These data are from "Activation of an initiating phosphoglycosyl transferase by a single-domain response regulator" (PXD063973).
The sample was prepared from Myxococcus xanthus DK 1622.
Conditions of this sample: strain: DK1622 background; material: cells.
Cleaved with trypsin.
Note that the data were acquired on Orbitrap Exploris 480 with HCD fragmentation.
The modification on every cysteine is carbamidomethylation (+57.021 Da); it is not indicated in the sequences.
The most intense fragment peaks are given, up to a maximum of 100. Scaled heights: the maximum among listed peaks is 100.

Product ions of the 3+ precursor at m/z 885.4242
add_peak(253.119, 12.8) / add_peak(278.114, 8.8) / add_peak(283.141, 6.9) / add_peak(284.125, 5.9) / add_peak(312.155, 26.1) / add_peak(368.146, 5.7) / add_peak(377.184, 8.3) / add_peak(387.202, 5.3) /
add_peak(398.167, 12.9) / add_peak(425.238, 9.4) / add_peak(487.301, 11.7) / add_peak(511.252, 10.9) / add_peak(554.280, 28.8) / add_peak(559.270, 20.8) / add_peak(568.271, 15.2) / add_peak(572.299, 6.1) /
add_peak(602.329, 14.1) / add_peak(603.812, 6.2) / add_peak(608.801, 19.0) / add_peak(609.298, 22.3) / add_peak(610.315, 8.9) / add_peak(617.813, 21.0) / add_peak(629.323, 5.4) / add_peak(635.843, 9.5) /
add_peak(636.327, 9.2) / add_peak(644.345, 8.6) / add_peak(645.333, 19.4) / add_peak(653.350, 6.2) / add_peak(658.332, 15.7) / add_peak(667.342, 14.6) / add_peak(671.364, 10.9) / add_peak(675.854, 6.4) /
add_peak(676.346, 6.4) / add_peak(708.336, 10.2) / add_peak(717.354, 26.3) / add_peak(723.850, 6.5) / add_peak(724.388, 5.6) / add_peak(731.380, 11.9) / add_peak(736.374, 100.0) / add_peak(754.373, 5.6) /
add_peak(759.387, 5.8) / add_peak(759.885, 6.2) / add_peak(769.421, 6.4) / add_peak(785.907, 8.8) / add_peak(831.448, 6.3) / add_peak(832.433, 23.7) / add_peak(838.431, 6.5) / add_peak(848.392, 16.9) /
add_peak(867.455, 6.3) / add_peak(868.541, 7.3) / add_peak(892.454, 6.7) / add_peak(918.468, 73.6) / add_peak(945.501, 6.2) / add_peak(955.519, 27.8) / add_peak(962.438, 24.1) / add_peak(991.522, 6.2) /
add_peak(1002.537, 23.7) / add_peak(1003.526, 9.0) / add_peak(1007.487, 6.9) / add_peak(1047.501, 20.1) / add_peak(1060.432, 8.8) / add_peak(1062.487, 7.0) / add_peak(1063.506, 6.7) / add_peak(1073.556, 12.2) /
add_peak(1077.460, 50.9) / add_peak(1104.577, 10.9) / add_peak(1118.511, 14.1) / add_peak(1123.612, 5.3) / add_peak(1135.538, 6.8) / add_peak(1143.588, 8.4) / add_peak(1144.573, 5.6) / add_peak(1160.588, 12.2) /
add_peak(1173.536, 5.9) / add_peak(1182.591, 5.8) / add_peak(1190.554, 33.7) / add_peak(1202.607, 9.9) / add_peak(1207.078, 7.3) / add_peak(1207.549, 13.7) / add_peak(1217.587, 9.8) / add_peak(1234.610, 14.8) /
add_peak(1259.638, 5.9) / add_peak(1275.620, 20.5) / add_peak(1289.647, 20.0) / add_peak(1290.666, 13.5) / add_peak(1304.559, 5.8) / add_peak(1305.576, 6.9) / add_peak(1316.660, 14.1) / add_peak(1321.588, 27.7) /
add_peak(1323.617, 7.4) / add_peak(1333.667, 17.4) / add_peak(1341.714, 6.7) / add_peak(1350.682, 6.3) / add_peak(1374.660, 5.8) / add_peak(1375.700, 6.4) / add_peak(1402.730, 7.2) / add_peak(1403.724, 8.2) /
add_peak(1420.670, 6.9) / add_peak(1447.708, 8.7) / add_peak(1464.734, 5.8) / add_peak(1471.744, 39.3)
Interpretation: QLAEAIEHGADVVMLDNMDDAQIR
Conf.: 99%
Could also be: none
Mass error: +1.2 ppm
Explained intensity: 35%
Protein: Probable nicotinate-nucleotide pyrophosphorylase [carboxylating] (nadC, Q1D3Z3)
Position in protein: 203-226
Taxon: Myxococcus xanthus
Order taken from the database: Q1-L2, A3-H8, G9-D11, A21-R24
Annotated peaks:
- 487.301: y4
- 602.329: y5
- 717.354: y6
- 848.392: y7
- 962.438: y8
- 1077.460: y9
- 1190.554: y10
- 1321.588: y11
- 1420.670: y12
- 1207.078: y22²⁺
- 892.454: b8
- 1135.538: b11
- 568.271: b11²⁺
- 1234.610: b12
- 617.813: b12²⁺
- 1333.667: b13
- 667.342: b13²⁺
- 1464.734: b14
- 1060.432: y9-NH3
- 1173.536: y10-NH3
- 1304.559: y11-NH3
- 1062.487: y19-H2O²⁺
- 1118.511: b11-NH3
- 559.270: b11-H2O²⁺
- 1217.587: b12-NH3
- 608.801: b12-H2O²⁺
- 609.298: b12-NH3²⁺
- 1316.660: b13-NH3
- 658.332: b13-H2O²⁺
- 1447.708: b14-NH3
- 723.850: b14-H2O²⁺
Probable co-eluting peptide: EAVPVDLEPLGNDQFK, charge 2, m/z 885.95; its peaks: y6 708.336, b7 724.388, y8 918.468, y11 1275.620, y13 1471.744